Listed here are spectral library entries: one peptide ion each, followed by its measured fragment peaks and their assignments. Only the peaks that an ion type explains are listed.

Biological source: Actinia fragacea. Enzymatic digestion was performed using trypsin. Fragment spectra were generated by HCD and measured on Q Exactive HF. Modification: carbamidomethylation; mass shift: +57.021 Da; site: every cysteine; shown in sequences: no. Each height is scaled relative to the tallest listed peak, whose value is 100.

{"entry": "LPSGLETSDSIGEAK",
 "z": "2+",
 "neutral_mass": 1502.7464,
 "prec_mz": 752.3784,
 "mz": [102.055, 129.103, 130.087, 147.113, 183.149, 201.124, 211.144, 218.150, 242.113, 258.145, 282.145, 298.176, 300.156, 327.203, 355.198, 371.192, 404.215, 440.287, 468.282, 484.240, 604.330, 695.838, 806.389, 907.436, 1036.479, 1149.553, 1206.582, 1293.614],
 "intensity": [14.1, 44.8, 15.7, 44.0, 38.4, 12.0, 25.0, 43.7, 23.0, 11.5, 11.2, 13.7, 19.2, 22.2, 35.9, 16.7, 35.0, 20.2, 11.3, 20.1, 29.1, 100.0, 27.6, 57.0, 59.3, 14.3, 38.4, 68.6],
 "annotation": ["immonium E", "y1-H2O", "y1-NH3", "y1", "a2", "y2-NH3", "b2", "y2", "internal PSG", "internal SGL", "internal GLE-H2O", "b3", "internal GLE", "a4", "b4", "internal IGEA", "y4", "a5", "b5", "internal PSGLE", "y6", "y14^2", "y8", "y9", "y10", "y11", "y12", "y13"]}
Certainty: fairly confident

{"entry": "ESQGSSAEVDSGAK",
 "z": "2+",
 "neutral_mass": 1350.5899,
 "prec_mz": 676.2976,
 "mz": [101.071, 102.055, 129.065, 129.102, 147.112, 186.086, 189.086, 198.086, 199.070, 216.096, 217.081, 218.149, 275.170, 327.128, 362.201, 384.149, 471.180, 477.227, 559.256, 576.295, 687.325, 705.336, 776.373, 863.404, 932.419, 950.435, 989.447, 1007.457, 1118.497],
 "intensity": [60.1, 12.1, 13.8, 19.9, 15.6, 6.5, 10.3, 8.2, 18.9, 16.9, 8.0, 8.0, 8.7, 32.6, 39.9, 27.1, 8.0, 31.0, 27.5, 32.7, 7.5, 51.3, 43.3, 63.2, 5.7, 36.2, 11.7, 100.0, 12.3],
 "annotation": ["immonium Q", "a1", "internal GA", "y1-H2O", "y1", "internal QG", "a2", "internal SQ-H2O", "b2-H2O", "internal SQ", "b2", "y2", "y3", "b3-H2O", "y4", "b4-H2O", "b5-H2O", "y5", "y12-H2O^2", "y6", "y7-H2O", "y7", "y8", "y9", "y10-H2O", "y10", "y11-H2O", "y11", "y12-NH3"]}
Certainty: confident

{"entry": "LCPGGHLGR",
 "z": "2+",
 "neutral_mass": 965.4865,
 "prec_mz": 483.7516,
 "mz": [110.072, 133.043, 158.093, 175.119, 232.141, 233.132, 246.127, 274.122, 347.193, 349.162, 427.209, 462.244, 539.308, 596.326, 676.353, 693.378],
 "intensity": [17.0, 9.1, 4.8, 14.2, 4.7, 8.8, 10.0, 13.9, 45.0, 4.4, 6.3, 4.3, 4.2, 14.8, 4.3, 100.0],
 "annotation": ["immonium H", "immonium C(cam)", "y1-NH3", "y1", "y2", "y4-NH3^2", "a2", "b2", "y7^2", "internal PGGH", "y8^2", "internal PGGHL", "y5", "y6", "y7-NH3", "y7"]}
Certainty: confident

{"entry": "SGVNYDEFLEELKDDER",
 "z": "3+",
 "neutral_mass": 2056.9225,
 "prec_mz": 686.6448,
 "mz": [102.055, 120.080, 129.102, 136.075, 145.060, 157.096, 175.118, 214.117, 215.138, 243.132, 244.128, 245.075, 250.117, 278.112, 304.160, 341.143, 358.171, 392.142, 393.138, 408.136, 419.185, 500.268, 508.235, 522.178, 534.211, 573.781, 647.315, 662.304, 711.835, 769.349, 775.386, 850.879, 899.386, 904.432, 907.905, 908.402, 1033.471, 1146.551, 1293.623, 1537.677],
 "intensity": [11.6, 62.5, 42.5, 47.7, 22.1, 12.9, 22.5, 12.8, 15.5, 10.3, 35.8, 18.0, 24.9, 21.6, 100.0, 14.2, 10.5, 18.3, 10.9, 11.8, 14.3, 64.8, 10.9, 12.8, 24.3, 16.2, 20.2, 22.3, 20.1, 44.5, 24.8, 33.5, 17.6, 39.0, 29.4, 38.4, 44.2, 23.5, 15.4, 11.8],
 "annotation": ["immonium E", "immonium F", "internal GV-CO", "immonium Y", "b2", "internal GV", "y1", "internal VN", "internal LE-CO", "internal LE", "b3", "internal DE", "internal NY-CO", "internal NY", "y2", "b4-NH3", "b4", "internal DEF", "internal NYD", "internal YDE", "y3", "internal EELK", "y8-H2O^2", "internal NYDE", "y4", "y9^2", "y10^2", "y5", "y11^2", "y12^2", "y6", "y13^2", "y14-NH3^2", "y7", "y14^2", "y14^2 13C", "y8", "y9", "y10", "y12"]}
Certainty: confident